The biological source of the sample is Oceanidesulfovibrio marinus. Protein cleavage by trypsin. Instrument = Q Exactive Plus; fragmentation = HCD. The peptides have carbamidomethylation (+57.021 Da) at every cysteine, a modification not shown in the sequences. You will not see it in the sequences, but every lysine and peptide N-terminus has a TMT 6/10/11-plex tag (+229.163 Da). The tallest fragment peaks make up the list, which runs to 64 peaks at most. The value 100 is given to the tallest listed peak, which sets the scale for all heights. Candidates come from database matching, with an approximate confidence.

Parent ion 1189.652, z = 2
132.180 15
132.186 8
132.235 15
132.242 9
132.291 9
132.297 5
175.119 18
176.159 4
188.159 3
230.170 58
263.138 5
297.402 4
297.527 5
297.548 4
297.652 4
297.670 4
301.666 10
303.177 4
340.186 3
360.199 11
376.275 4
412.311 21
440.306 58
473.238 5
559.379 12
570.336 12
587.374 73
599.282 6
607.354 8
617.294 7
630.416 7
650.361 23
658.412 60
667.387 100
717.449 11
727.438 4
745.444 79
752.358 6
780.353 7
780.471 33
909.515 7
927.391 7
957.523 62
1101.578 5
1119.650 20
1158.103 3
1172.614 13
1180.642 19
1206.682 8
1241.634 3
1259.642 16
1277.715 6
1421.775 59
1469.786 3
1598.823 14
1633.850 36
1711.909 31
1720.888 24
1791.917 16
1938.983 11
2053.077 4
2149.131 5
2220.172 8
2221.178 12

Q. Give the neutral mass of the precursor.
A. The expression (m/z − 1.00728) × 2 evaluates to 2377.289 Da.

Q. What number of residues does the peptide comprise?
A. Peptide length = 21 residues.

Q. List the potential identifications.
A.
1. PLFASPDGSASPIELPPLGQR (prob. 0.99)

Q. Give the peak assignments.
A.
  175.119 y1
  230.170 intact tag
  303.177 y2
  340.186 int PIE
  360.199 y3
  412.311 a2
  440.306 b2
  559.379 a3
  570.336 y5
  587.374 b3
  630.416 a4
  650.361 y6-NH3
  658.412 b4
  667.387 y6
  717.449 a5
  727.438 b5-H2O
  745.444 b5
  780.471 y7
  909.515 y8
  957.523 b7
  1101.578 b9
  1119.650 y10
  1172.614 b10
  1180.642 prec-H2O++
  1206.682 y11
  1241.634 b11-H2O
  1259.642 b11
  1277.715 y12
  1421.775 y14
  1469.786 b13
  1598.823 b14
  1633.850 y16
  1711.909 b15
  1720.888 y17
  1791.917 y18
  1938.983 y19

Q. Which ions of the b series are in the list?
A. b2, b3, b4, b5, b7, b9, b10, b11, b13, b14 and b15.

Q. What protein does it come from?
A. histidine kinase (E8L03_17935, A0ABX6NJ47), residues 2 to 22.